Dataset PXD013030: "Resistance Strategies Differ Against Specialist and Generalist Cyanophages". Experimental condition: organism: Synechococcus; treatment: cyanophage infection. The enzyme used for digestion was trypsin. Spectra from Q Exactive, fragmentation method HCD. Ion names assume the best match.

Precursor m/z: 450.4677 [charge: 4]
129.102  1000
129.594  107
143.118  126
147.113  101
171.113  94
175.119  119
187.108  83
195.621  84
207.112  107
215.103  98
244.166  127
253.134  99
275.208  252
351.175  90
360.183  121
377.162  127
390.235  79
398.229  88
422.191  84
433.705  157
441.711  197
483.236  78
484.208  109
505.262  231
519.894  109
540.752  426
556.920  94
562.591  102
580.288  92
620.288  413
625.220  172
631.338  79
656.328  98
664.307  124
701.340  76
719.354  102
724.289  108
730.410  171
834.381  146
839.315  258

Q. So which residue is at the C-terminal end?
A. K, that is, lysine.

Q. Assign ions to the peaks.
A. 147.11 [y_1 +K], 275.21 [y_2 +K], 390.24 [y_3 +D], 195.62 [y_3^2], 505.26 [y_4 +D], 253.13 [y_4^2], 620.29 [y_5 +D], 719.35 [y_6 +V], 360.18 [y_6^2], 834.38 [y_7 +D], 519.89 [y_14^3], 562.59 [y_15^3 +K], 433.71 [b_8^2], 483.24 [b_9^2 +V], 540.75 [b_10^2 +D], 129.10 [y_1-H2O], 129.59 [y_2-NH3^2], 187.11 [y_3-NH3^2], 701.34 [y_6-H2O], 351.18 [y_6-H2O^2], 215.10 [VD internal]

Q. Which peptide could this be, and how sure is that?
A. IKDGDHAEVDVDDDKK (very high, 99%)